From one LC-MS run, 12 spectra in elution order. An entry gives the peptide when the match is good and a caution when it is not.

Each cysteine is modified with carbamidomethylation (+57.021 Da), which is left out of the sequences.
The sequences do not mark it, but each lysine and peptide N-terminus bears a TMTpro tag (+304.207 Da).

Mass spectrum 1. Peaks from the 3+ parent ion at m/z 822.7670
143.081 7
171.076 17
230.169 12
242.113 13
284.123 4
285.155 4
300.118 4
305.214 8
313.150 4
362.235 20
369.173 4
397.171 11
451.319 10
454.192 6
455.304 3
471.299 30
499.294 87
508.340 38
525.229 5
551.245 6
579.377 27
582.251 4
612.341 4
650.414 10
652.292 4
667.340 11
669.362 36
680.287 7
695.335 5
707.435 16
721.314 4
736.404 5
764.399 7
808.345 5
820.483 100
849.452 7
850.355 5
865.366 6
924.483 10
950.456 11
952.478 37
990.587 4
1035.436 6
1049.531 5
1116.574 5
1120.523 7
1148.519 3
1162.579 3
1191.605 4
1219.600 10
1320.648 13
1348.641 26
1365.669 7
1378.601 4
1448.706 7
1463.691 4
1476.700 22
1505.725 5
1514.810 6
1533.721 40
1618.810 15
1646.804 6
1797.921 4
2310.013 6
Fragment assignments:
820.483	y6
499.294	b2
1533.721	b13
508.340	y2
952.478	b7
669.362	b4
471.299	a2
579.377	y3
1348.641	b11
1476.700	b12
362.235	b1
171.076	internal-P(ox)G
707.435	y5
1618.810	a14
242.113	internal-P(ox)GA
1320.648	a11
397.171	internal-P(ox)GP(ox)P(ox)
650.414	y4
924.483	a7
451.319	y1
1219.600	b10
305.214	tag ion
143.081	internal-AA
1448.706	a12
764.399	b5-H2O
454.192	internal-P(ox)GP(ox)P(ox)G
1646.804	b14
1514.810	y13
551.245	internal-P(ox)GP(ox)P(ox)GP
525.229	internal-PP(ox)GEQ
1049.531	b8
1505.725	a13
284.123	internal-P(ox)GP(ox)
313.150	internal-P(ox)GAA
582.251	internal-PP(ox)GEQG
612.341	b3
300.118	internal-P(ox)GE
1797.921	y16
990.587	y8
1191.605	a10
1162.579	b9
Putative peptide: GHP(ox)GP(ox)P(ox)GPP(ox)GEQGLP(ox)GAAGK
Reliability: 0.75
Alternatives: none in contention

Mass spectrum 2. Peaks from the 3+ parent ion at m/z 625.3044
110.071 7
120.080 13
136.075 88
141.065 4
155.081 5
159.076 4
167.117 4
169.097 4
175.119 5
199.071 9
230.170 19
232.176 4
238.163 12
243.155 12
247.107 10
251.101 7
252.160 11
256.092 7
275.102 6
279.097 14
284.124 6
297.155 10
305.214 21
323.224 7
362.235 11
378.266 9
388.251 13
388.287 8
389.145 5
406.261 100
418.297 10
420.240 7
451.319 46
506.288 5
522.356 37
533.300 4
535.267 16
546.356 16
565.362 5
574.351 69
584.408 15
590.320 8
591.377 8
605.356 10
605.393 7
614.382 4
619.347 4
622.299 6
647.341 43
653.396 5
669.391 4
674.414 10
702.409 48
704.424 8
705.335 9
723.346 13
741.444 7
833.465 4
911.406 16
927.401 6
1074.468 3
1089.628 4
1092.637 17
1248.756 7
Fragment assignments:
136.075	immonium Y
451.319	y1
522.356	y2
305.214	tag ion
535.267	b2
911.406	b6
723.346	b4
705.335	b4-H2O
420.240	b1
622.299	b3
653.396	y3
1074.468	b7
Putative peptide: DN(deam)STMGYM(ox)MAK
Reliability: 0.75
Alternatives: DN(deam)STMGYMM(ox)AK (0.20)
The doubt is over which residue is modified.

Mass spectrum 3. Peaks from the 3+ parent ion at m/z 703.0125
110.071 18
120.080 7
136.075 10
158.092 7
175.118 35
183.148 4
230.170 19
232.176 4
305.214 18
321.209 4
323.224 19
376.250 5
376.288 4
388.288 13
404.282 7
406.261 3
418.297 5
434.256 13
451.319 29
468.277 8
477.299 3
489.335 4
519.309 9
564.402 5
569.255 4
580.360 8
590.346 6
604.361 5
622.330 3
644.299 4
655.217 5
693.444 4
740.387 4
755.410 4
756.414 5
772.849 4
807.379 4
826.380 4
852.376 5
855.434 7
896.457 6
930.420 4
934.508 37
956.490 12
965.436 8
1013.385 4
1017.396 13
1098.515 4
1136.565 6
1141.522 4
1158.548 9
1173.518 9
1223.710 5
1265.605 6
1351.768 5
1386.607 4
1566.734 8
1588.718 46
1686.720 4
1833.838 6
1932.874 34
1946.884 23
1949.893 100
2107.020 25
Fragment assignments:
1588.718	y14
934.508	y8
175.118	y1
2107.020	precursor
305.214	tag ion
136.075	immonium Y
1173.518	b8
519.309	b2
404.282	b1
158.092	y1-NH3
590.346	b3
1833.838	b14
1136.565	y10
852.376	y15++
644.299	y11++
376.288	a1
1686.720	y15-NH3
622.330	y5
Putative peptide: VDATEESDLAQQYGVR + a sodium ion in place of a proton (+21.982 Da) (site open)
Reliability: 0.90
Alternatives: none in contention

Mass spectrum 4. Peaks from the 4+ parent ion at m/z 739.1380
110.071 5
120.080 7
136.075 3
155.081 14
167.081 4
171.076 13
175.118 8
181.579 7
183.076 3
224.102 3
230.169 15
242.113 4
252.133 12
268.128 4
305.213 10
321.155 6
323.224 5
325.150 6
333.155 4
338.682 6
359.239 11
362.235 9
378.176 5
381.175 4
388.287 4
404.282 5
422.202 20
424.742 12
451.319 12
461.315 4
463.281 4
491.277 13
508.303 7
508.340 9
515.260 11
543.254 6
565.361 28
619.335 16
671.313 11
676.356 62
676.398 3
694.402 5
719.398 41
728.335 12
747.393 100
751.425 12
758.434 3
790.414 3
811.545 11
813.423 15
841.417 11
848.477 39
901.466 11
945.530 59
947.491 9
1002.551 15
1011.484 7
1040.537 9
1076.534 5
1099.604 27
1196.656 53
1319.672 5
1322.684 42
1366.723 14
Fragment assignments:
747.393	b5
676.356	b4
945.530	y7
1196.656	y10
719.398	a5
848.477	y6
565.361	y3
1099.604	y9
422.202	internal-P(ox)GPPG
619.335	b3
1002.551	y8
1366.723	y12
155.081	internal-PG
491.277	b2
171.076	internal-P(ox)G
451.319	y1
252.133	internal-PGP
751.425	y5
424.742	y6++
901.466	b7
305.213	tag ion
362.235	b1
508.340	y2
120.080	immonium F
543.254	internal-PGPSGF
694.402	y4
381.175	internal-PPGE
463.281	a2
268.128	internal-P(ox)GP
242.113	internal-GPS
333.155	internal-GFQ
224.102	internal-GPS-H2O
676.398	y4-H2O
Putative peptide: GEQGAPGPSGFQGLP(ox)GPPGPPGEGGK
Reliability: 0.70
Alternatives: none in contention

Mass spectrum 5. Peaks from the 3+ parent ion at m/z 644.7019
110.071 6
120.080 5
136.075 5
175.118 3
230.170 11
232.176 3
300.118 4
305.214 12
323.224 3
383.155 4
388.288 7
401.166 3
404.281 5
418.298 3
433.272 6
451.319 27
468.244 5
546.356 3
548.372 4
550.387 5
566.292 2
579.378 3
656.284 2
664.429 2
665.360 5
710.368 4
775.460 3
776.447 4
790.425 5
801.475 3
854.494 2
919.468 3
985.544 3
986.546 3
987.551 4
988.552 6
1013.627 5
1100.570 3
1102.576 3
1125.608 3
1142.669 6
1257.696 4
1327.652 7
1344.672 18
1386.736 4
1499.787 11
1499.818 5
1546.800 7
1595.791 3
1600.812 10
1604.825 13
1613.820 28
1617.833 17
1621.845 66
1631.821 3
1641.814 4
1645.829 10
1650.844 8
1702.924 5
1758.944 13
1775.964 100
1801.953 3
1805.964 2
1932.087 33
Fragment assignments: none
Putative peptide: no peptide assigned

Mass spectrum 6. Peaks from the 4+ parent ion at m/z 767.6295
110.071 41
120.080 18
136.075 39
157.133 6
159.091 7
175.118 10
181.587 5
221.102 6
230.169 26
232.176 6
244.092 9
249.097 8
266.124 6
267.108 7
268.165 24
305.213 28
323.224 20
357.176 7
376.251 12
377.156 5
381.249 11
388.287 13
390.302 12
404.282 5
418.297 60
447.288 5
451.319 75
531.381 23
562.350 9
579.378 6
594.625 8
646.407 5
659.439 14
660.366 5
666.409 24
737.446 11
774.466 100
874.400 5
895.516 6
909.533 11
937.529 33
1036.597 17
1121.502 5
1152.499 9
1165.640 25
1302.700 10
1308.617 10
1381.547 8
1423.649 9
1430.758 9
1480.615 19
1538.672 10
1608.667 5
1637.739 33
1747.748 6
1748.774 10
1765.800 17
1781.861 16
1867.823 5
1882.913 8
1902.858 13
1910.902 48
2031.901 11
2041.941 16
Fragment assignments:
774.466	b4
451.319	y1
418.297	b1
1910.902	b13
110.071	immonium H
136.075	immonium Y
937.529	b5
1637.739	y12
305.213	tag ion
1165.640	b7
666.409	y3
531.381	b2
1765.800	y13
1036.597	b6
2041.941	b14
659.439	b3
1902.858	y14
390.302	a1
2031.901	y15
737.446	y4
909.533	a5
1538.672	y11
1748.774	y13-NH3
1308.617	y9
1302.700	b8
1430.758	b9
244.092	internal-QD
562.350	y2-NH3
1423.649	y10
1882.913	a13
249.097	internal-EH-H2O
357.176	internal-LQD
267.108	internal-EH
266.124	internal-HQ
579.378	y2
895.516	y6
1121.502	b16-H2O++
874.400	y13-H2O++
Putative peptide: ILQDYVEHQVDDEMMSAASQK + a sodium ion in place of a proton (+21.982 Da) (site open)
Reliability: 0.90
Alternatives: none in contention

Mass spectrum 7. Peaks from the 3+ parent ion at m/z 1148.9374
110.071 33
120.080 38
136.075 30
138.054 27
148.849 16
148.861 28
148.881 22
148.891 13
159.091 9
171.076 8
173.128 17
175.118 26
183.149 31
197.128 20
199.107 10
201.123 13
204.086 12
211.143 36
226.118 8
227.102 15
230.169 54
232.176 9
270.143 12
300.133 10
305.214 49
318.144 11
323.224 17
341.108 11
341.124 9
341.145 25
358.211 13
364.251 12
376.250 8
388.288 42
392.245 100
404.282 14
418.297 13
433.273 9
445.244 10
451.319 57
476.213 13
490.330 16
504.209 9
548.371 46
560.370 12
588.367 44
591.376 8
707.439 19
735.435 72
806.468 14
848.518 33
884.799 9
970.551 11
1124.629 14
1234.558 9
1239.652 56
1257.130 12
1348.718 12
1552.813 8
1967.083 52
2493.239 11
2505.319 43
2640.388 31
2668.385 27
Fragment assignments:
392.245	b1
735.435	b4
1239.652	b8
1967.083	b12
305.214	tag ion
588.367	b3
2505.319	b17
120.080	immonium F
848.518	b5
110.071	immonium H
2640.388	a18
136.075	immonium Y
2668.385	b18
341.145	internal-PEN
707.439	a4
1124.629	b7
358.211	internal-PLF
364.251	a1
560.370	a3
445.244	internal-PLFS
504.209	internal-PENY
591.376	internal-TGK
Putative peptide: SPVFLFEDHTGKPTPENYPLFSTVN
Reliability: 0.90
Alternatives: none in contention
Modifications: only the fixed ones
Mass error: +0.2 ppm
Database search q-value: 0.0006
Order not shown by the fragments: P2-V3, F6-E7, H9-K12, P13-N17, P19-N25

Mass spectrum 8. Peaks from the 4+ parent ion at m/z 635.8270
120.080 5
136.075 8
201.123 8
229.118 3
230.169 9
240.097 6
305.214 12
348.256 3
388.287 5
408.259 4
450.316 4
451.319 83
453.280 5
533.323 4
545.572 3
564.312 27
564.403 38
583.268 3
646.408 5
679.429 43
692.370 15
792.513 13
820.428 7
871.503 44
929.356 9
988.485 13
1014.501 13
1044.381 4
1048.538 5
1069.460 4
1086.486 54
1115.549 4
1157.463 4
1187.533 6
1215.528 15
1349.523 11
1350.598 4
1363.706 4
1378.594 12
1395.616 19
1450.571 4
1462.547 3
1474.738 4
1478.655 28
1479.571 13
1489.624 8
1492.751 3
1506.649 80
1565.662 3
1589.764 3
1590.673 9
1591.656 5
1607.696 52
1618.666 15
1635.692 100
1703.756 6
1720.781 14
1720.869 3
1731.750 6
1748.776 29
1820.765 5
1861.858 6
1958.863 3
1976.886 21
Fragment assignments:
1635.692	b10
451.319	y1
1506.649	b9
1607.696	a10
679.429	y3
564.403	y2
1748.776	b11
1478.655	a9
564.312	b2
1976.886	b13
692.370	b3
1215.528	b7
1618.666	b10-NH3
1720.781	a11
792.513	y4
1378.594	b8
305.214	tag ion
1489.624	b9-NH3
136.075	immonium Y
201.123	internal-LD-CO
820.428	b4
1187.533	a7
1861.858	b12
1731.750	b11-NH3
1048.538	b6
1350.598	a8
408.259	a1
1474.738	y9-H2O
1492.751	y9
1720.869	y11
1589.764	y10-H2O
229.118	internal-LD
1958.863	b13-H2O
Putative peptide: MQQQLDEYQELLDIK + a calcium ion in place of two protons (+37.947 Da) (site open)
Reliability: 0.90
Alternatives: none in contention

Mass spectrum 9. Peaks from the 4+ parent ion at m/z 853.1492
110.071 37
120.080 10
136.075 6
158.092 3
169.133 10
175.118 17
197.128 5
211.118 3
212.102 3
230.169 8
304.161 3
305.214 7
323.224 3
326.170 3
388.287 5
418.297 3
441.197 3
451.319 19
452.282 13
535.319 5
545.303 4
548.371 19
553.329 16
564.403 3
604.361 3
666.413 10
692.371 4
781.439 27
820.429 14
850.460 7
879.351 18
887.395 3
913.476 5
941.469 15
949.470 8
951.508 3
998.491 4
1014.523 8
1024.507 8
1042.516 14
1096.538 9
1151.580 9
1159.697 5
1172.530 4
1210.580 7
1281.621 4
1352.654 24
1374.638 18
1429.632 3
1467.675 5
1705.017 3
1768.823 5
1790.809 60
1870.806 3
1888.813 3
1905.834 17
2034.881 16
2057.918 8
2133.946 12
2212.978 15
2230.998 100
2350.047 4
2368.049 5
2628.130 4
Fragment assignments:
2230.998	y19
110.071	immonium H
781.439	b4
1352.654	y11
175.118	y1
1905.834	y16
553.329	b2
2034.881	y17
2212.978	y19-H2O
941.469	b5
1042.516	b6
820.429	y6
452.282	b1
2133.946	y18
120.080	immonium F
169.133	internal-PV-CO
666.413	b3
1096.538	y8
2057.918	b15
949.470	y7
1024.507	b6-H2O
1014.523	a6
305.214	tag ion
1210.580	y9
197.128	internal-PV
2368.049	y20
913.476	a5
1467.675	y12
535.319	b2-H2O
1768.823	y15
692.371	y5
2350.047	y20-H2O
1281.621	y10
545.303	y4
326.170	internal-PVE
304.161	y2
158.092	y1-NH3
1888.813	y16-NH3
Putative peptide: FTLDCTHPVEDGIMDAANFEQFLQER with a sodium ion in place of a proton (+21.982 Da) (unlocalised)
Reliability: 0.90
Alternatives: none in contention

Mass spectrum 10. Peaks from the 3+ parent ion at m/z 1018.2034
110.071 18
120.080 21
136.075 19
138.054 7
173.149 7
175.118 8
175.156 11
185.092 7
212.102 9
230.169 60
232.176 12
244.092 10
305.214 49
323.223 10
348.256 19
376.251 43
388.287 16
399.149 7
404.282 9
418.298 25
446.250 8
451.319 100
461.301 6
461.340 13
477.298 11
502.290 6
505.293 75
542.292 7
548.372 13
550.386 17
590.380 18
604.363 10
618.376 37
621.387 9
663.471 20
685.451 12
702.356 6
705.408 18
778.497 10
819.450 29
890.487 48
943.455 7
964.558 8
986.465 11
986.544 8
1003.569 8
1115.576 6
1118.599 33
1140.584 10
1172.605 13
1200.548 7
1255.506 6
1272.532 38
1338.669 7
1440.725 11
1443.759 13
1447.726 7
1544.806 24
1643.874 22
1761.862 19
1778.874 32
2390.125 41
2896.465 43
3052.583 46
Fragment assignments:
451.319	y1
505.293	b2
305.214	tag ion
890.487	b6
3052.583	precursor
376.251	b1
2390.125	b20
618.376	b3
1118.599	b8
819.450	b5
1544.806	y12
1643.874	y13
663.471	y3
348.256	a1
136.075	immonium Y
590.380	a3
705.408	b4
550.386	y2
1443.759	y11
1172.605	y8
477.298	a2
244.092	internal-DQ
778.497	y4
964.558	y6
986.544	b7-NH3
1003.569	b7
1115.576	y7
Putative peptide: AEISNAIDQYVTGTIGEGEDLVK plus a sodium ion in place of a proton (+21.982 Da), site not determined
Reliability: 0.90
Alternatives: none in contention

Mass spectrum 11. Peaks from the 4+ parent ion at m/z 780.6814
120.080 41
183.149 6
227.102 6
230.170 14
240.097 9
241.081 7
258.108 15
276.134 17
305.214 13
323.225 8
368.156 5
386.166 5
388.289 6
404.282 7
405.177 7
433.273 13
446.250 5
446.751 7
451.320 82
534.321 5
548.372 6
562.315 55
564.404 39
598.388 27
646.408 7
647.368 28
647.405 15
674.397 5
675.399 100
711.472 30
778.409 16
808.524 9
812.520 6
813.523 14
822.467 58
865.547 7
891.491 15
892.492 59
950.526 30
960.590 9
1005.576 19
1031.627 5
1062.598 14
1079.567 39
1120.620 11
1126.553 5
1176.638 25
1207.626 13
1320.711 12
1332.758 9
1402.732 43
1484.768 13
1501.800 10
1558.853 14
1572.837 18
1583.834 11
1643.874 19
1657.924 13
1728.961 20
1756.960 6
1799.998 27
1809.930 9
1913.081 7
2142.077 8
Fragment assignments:
675.399	b3
451.320	y1
822.467	b4
562.315	b2
120.080	immonium F
1079.567	b6
711.472	y3
950.526	b5
598.388	y2
1799.998	y14
1728.961	y13
276.134	internal-FQ
258.108	internal-QE
647.405	a3
891.491	y14-H2O++
1558.853	y11
433.273	b1
1657.924	y12
305.214	tag ion
1207.626	b7
1320.711	b8
1809.930	b13
240.097	internal-QE-H2O
808.524	y4
2142.077	b16
1913.081	y15
405.177	internal-FQE
865.547	y5
534.321	a2
368.156	internal-QEQ-H2O
386.166	internal-QEQ
Putative peptide: QEIFQEQLAAVPEFQGLGPLFK with a sodium ion in place of a proton (+21.982 Da) (unlocalised)
Reliability: 0.90
Alternatives: none in contention

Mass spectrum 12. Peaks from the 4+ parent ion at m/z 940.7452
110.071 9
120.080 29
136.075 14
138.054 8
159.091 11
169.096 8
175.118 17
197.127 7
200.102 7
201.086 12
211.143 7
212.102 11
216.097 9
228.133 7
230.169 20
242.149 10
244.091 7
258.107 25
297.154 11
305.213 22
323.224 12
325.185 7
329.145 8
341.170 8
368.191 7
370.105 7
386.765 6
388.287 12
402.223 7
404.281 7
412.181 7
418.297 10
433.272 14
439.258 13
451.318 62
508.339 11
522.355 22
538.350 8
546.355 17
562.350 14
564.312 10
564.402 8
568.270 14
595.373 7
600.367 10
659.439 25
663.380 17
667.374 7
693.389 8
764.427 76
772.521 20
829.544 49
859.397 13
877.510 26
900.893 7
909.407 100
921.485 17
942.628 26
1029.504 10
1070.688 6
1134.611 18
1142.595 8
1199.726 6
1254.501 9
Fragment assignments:
764.427	b5
451.318	y1
120.080	immonium F
877.510	b6
522.355	y2
305.213	tag ion
1134.611	b8
136.075	immonium Y
562.350	b3
110.071	immonium H
693.389	b4
329.145	internal-QEA
Putative peptide: SAVMALQEASEAYLVGLFEDTNLCAIHAK
Reliability: 0.90
Alternatives: none in contention
Modifications: only the fixed ones
Mass error: +0.2 ppm
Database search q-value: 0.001
Order not shown by the fragments: S1-V3, Q7-E8, A9-H27

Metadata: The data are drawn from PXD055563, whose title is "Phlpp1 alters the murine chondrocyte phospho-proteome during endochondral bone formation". The sample originates from Mus musculus. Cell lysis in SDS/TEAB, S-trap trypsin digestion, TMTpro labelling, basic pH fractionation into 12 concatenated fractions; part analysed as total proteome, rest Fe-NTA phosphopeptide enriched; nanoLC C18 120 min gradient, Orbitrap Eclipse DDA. Recorded for this sample: material: chondrocytes; extract: total protein (unenriched); fraction: 11. Proteins were proteolysed with trypsin.